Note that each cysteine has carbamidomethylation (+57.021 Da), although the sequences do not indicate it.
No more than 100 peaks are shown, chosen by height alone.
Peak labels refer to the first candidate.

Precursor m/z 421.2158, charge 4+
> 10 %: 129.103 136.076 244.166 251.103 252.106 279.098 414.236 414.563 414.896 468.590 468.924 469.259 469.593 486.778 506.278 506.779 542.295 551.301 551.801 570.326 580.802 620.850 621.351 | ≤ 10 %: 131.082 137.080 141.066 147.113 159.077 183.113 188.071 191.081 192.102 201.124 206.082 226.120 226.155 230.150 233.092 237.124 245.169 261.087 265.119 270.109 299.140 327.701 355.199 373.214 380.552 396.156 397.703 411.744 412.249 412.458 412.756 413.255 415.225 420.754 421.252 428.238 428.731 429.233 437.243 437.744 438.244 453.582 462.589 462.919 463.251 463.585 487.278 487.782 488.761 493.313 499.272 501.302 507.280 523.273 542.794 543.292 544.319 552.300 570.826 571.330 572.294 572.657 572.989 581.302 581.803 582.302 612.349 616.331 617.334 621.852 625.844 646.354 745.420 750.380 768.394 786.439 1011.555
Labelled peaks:
| m/z | ion |
|---|---|
| 129.103 | y1-H2O |
| 136.076 | immonium Y |
| 137.080 | immonium Y isotope |
| 147.113 | y1 |
| 226.120 | internal-PQ |
| 226.155 | y2-H2O |
| 230.150 | internal-TK |
| 237.124 | internal-YT-CO |
| 244.166 | y2 |
| 245.169 | y2 isotope |
| 251.103 | a2 |
| 252.106 | a2 isotope |
| 261.087 | b2-H2O |
| 265.119 | internal-YT |
| 279.098 | b2 |
| 355.199 | y3-H2O |
| 380.552 | y10+++ |
| 414.236 | y11+++ |
| 468.590 | y12+++ |
| 468.924 | y12+++ isotope |
| 469.259 | y12+++ 2nd isotope |
| 469.593 | y12+++ 3rd isotope |
| 501.302 | y4 |
| 506.278 | y9++ |
| 506.779 | y9++ isotope |
| 507.280 | y9++ 2nd isotope |
| 570.326 | y10++ |
| 570.826 | y10++ isotope |
| 571.330 | y10++ 2nd isotope |
| 616.331 | y5 |
| 617.334 | y5 isotope |
| 620.850 | y11++ |
| 621.351 | y11++ isotope |
| 621.852 | y11++ 2nd isotope |
| 786.439 | y7 |
| 1011.555 | y9 |
Top candidate: DYYTKPQGLDKEPK
Confidence: 0.99
Mods: none; Share of listed intensity explained: 64%

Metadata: Species: Homo sapiens. Fragment ions were generated by HCD.